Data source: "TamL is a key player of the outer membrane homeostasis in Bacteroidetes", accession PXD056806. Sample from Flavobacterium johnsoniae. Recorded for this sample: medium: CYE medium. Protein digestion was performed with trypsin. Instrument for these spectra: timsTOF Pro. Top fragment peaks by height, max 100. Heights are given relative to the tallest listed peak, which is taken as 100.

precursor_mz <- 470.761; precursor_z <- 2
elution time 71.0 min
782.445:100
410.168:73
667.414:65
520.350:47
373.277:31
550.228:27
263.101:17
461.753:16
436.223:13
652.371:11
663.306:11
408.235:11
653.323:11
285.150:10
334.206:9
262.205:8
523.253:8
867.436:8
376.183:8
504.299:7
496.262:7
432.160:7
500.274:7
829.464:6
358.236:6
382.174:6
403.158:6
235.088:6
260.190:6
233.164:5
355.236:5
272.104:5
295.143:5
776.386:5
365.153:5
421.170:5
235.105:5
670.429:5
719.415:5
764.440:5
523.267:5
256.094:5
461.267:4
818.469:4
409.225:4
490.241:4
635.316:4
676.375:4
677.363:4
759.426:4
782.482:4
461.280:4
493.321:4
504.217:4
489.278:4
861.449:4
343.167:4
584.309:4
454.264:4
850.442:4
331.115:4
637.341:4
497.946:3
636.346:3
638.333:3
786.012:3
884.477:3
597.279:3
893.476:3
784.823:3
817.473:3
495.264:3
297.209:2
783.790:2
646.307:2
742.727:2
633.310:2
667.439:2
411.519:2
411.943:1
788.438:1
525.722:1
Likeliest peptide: GTDFFLLK
Confidence in the match: 0.99
Lower-ranked matches: none
Monoisotopic mass: 939.5066 Da
Bond coverage: 4 of 7
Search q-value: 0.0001
Species: Flavobacterium johnsoniae
Neutral mass: 939.507 Da
Annotation:
373.277: y_3
520.350: y_4
667.414: y_5
782.445: y_6
421.170: b_4
764.440: y_6-H2O
256.094: b_3-H2O
403.158: b_4-H2O
550.228: b_5-H2O
663.306: b_6-H2O
776.386: b_7-H2O
461.753: precursor-H2O++
235.105: int. DF-CO
263.101: int. DF
295.143: int. FF
410.168: int. DFF
523.253: int. DFFL